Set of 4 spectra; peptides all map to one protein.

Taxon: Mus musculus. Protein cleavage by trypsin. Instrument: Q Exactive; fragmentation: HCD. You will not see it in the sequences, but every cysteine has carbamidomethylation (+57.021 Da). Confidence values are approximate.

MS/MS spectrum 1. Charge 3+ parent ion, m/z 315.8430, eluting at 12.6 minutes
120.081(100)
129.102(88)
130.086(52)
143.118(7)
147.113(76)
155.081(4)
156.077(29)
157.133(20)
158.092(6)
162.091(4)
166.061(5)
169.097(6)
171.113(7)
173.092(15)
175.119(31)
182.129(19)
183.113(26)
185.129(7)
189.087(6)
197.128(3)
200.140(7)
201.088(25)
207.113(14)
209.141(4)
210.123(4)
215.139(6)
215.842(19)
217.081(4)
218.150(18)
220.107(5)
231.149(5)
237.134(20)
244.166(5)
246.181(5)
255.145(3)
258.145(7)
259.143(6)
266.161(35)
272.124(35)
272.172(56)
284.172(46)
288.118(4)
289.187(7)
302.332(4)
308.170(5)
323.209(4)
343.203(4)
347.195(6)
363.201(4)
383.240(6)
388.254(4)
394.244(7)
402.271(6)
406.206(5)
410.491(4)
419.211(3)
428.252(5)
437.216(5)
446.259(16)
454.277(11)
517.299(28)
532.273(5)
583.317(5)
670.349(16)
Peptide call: KFSEAVHK
How sure: 99%
Assigned peaks:
120.08 imm(F)
129.10 y1-H2O
130.09 y1-NH3
147.11 y1
259.14 b2-NH3
266.16 y2-H2O
284.17 y2
288.12 internal-SEA
308.17 internal-AVH
363.20 b3
383.24 y3
437.22 internal-EAVH
454.28 y4
583.32 y5
670.35 y6

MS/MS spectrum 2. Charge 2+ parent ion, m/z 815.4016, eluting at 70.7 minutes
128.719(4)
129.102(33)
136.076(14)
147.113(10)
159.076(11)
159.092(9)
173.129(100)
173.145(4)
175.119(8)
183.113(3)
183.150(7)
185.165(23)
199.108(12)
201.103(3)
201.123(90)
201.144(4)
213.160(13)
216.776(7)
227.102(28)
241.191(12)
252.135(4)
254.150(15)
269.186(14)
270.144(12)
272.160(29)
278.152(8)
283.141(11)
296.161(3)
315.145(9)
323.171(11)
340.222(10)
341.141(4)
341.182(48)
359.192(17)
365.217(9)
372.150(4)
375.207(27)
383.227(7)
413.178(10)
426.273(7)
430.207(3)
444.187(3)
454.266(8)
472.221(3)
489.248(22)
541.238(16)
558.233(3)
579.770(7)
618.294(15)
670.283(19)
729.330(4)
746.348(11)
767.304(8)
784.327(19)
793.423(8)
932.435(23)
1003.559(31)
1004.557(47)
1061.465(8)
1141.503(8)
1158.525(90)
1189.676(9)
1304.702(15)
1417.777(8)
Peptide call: SLASLPEWQENPMK
How sure: 99%
Assigned peaks:
129.10 y1-H2O
147.11 y1
159.08 internal-AS
159.09 imm(W)
173.13 a2
183.11 b2-H2O
199.11 internal-PE-CO
201.12 b2
227.10 internal-PE
254.15 b3-H2O
272.16 b3
278.15 y2
315.15 internal-WQ
341.18 b4-H2O
359.19 b4
372.15 internal-QEN
375.21 y3
413.18 internal-PEW
444.19 internal-EWQ
454.27 b5-H2O
472.22 y4-NH3
489.25 y4
541.24 internal-PEWQ
558.23 internal-WQEN
579.77 y9²⁺
618.29 y5
670.28 internal-PEWQE
729.33 y6-NH3
746.35 y6
784.33 internal-PEWQEN
932.44 y7
1061.47 y8
1141.50 y9-NH3
1158.53 y9

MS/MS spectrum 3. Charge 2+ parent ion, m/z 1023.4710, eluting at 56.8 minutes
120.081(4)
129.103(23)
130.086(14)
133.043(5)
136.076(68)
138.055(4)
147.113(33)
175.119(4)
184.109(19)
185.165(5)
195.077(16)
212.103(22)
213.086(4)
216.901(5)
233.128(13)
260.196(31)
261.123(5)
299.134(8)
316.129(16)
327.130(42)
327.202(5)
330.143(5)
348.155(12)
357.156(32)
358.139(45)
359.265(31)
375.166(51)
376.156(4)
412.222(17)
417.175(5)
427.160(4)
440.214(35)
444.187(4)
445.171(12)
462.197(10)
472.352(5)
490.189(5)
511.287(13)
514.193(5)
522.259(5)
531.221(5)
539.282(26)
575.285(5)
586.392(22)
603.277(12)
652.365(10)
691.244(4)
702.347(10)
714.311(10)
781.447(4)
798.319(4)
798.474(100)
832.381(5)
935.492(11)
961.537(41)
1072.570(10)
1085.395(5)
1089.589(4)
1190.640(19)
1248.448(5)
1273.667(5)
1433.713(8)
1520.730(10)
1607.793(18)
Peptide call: NPYSSCM[+15.9949]TQYPDNIVLK
How sure: 99%
Assigned peaks:
129.10 y1-H2O
130.09 y1-NH3
133.04 imm(C(cam))
136.08 imm(Y)
147.11 y1
184.11 a2
195.08 b2-NH3
212.10 b2
213.09 internal-PD
233.13 internal-PY-CO
260.20 y2
261.12 internal-PY
327.13 internal-PDN
327.20 internal-NIV
330.14 internal-PYS-H2O
348.16 internal-PYS
357.16 b3-H2O
358.14 b3-NH3
359.27 y3
375.17 b3
440.21 internal-PDNI
444.19 b4-H2O
445.17 b4-NH3
462.20 b4
472.35 y4
490.19 internal-YPDN
531.22 b5-H2O
539.28 internal-PDNIV
586.39 y5
652.37 internal-PDNIVL
691.24 b6-H2O
781.45 y7-NH3
798.47 y7
961.54 y8
1072.57 y9-NH3
1085.40 b9
1089.59 y9
1190.64 y10
1248.45 b10
1433.71 y12-CH4SO
1520.73 y13-CH4SO

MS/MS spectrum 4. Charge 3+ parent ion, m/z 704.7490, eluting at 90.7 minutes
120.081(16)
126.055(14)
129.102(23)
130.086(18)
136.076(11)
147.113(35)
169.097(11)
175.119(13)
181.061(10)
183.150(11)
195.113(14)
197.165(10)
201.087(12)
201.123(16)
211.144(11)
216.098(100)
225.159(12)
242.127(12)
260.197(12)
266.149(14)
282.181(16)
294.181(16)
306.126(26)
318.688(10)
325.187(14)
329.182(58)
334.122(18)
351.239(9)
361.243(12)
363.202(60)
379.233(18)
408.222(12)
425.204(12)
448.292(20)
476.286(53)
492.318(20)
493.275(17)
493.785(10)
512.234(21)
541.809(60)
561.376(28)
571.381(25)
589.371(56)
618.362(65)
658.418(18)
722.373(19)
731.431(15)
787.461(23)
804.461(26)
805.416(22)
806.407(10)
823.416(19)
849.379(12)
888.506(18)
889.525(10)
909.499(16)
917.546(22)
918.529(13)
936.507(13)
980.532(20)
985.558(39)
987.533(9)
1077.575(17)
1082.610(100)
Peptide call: SQLLPPPALLPPTESPITIK
How sure: 99%
Assigned peaks:
129.10 y1-H2O
130.09 y1-NH3
147.11 y1
169.10 internal-PA
183.15 internal-LP-CO
195.11 internal-PP
211.14 internal-LP
216.10 b2
260.20 y2
266.15 internal-PPA
282.18 internal-PAL
329.18 b3
361.24 y3
363.20 internal-PPPA
379.23 internal-PPAL
425.20 internal-PPTE
476.29 internal-PPPAL
492.32 internal-PPALL
512.23 internal-PPTES
541.81 y10²⁺
571.38 y5
589.37 internal-PPPALL
618.36 b6-H2O
658.42 y6
787.46 y7
804.46 b8
888.51 y8
917.55 b9
985.56 y9
1082.61 y10

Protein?
TRPM8 channel-associated factor 3 (Tcaf3, Q6QR59).

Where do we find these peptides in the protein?
NPYSSCMTQYPDNIVLK (370-386), SQLLPPPALLPPTESPITIK (507-526), KFSEAVHK (863-870), SLASLPEWQENPMK (890-903).

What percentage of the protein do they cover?
6% of the protein: 59 of 914 residues.